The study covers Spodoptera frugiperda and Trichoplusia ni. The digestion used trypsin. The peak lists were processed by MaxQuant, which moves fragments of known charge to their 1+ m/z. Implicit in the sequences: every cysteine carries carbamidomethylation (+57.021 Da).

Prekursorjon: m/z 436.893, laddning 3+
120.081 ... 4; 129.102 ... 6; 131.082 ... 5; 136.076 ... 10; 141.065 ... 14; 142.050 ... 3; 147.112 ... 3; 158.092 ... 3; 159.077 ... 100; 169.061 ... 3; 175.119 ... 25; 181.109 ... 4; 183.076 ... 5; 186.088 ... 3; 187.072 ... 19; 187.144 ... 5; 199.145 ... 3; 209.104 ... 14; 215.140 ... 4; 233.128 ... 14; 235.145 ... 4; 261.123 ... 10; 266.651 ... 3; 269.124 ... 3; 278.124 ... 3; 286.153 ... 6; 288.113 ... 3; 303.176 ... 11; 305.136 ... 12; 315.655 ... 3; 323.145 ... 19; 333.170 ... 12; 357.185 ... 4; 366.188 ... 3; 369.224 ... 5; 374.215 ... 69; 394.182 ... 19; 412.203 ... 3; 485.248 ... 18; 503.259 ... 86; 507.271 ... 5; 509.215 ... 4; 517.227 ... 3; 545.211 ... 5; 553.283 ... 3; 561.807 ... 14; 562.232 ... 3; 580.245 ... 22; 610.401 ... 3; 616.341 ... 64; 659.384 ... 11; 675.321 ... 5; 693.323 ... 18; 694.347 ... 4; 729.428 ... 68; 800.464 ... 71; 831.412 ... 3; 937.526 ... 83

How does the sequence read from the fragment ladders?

Precursor (3+) at m/z 436.893: neutral mass 1307.657 Da.

y series, C-terminal residue first, counted from water plus a proton (19.018):
y1 175.119: +156.101 = R
y2 303.176: +128.057 = Q
y3 374.215: +71.039 = A
y4 503.259: +129.044 = E
y5 616.341: +113.082 = L/I
y6 729.428: +113.087 = L/I
y7 800.464: +71.036 = A
y8 937.526: +137.062 = H
Last y ion to MH+: 371.14 = an unread stretch

Here is the b series, read from the N-terminus and starting from a proton (1.007):
b(n) 187.072: +186.065 = a gap that could be W, or A + D, or E + G
b(n) 509.215: +322.143 = an unread stretch
b(n) 580.245: +71.030 = A
b(n) 693.323: +113.078 = L/I

b 187.072 plus y 937.526 differs from the neutral mass plus two protons by 185.07 = a gap that could be A + N, or G + Q

The steps fix {186.065}{185.07}HALLEAQR, where a mass stands for residues that they leave open. I and L are not distinguished.

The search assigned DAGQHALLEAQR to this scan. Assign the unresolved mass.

DA accounts for the 186.065 gap (calc. 186.064).
GQ accounts for the 185.07 gap (calc. 185.080).
The peptide's calculated mass is 1307.658 Da.

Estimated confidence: firm
Annotation: y1 = 175.119; y2 = 303.176; y3 = 374.215; y4 = 503.259; y5 = 616.341; y6 = 729.428; y7 = 800.464; y8 = 937.526; y10^2+ = 561.807; b2 = 187.072; b5 = 509.215; b6 = 580.245; b7 = 693.323; y1-17 = 158.092; y2-17 = 286.153; y3-17 = 357.185; y4-18 = 485.248; y10-17^2+ = 553.283; b2-18 = 169.061; b6-18 = 562.232; b7-18 = 675.321; a2 = 159.077; int(HA-28) = 181.109; int(GQ) = 186.088; int(HA) = 209.104; int(GQH) = 323.145; int(AGQH) = 394.182